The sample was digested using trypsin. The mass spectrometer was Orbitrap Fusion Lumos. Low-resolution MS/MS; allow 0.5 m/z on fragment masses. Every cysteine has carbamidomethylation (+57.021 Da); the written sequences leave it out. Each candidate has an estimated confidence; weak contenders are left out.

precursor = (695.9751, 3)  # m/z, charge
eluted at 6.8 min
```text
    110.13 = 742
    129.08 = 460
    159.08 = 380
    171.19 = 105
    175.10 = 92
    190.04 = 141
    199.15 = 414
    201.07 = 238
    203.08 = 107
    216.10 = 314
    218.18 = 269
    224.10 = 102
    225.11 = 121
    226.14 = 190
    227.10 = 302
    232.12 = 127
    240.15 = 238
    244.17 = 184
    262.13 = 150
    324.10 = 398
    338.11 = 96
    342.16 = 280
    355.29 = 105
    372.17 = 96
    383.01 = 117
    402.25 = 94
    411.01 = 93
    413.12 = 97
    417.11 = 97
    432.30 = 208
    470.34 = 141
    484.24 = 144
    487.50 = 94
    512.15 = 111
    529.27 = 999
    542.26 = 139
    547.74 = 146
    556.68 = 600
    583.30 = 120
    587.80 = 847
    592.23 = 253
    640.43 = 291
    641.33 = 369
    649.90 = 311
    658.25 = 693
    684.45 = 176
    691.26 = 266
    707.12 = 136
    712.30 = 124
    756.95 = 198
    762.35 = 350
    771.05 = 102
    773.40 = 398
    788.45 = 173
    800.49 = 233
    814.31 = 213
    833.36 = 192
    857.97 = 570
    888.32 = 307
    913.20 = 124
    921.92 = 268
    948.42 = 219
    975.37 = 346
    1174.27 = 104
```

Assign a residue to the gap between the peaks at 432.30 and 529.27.
Observed difference: 96.97. Matching residue: proline (P). Residue mass: 97.05.

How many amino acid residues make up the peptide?
18 residues.

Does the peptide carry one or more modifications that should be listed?
None.

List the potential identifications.
* NEKDSVDWHSDDEPSLGR	99%

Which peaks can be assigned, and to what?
[(175.10, "y1"), (232.12, "y2"), (432.30, "y4"), (529.27, "y5"), (658.25, "y6"), (773.40, "y7"), (888.32, "y8"), (975.37, "y9"), (649.90, "y11²⁺"), (707.12, "y12²⁺"), (756.95, "y13²⁺"), (800.49, "y14²⁺"), (857.97, "y15²⁺"), (921.92, "y16²⁺"), (372.17, "b3"), (216.10, "a2"), (244.17, "b4²⁺ or b2"), (556.68, "y10²⁺ or b9²⁺"), (110.13, "imm H"), (159.08, "imm W")]

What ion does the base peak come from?
The peak at m/z 529.27 is assigned to y5, which represents the last 5 residues (PSLGR), charge 1+.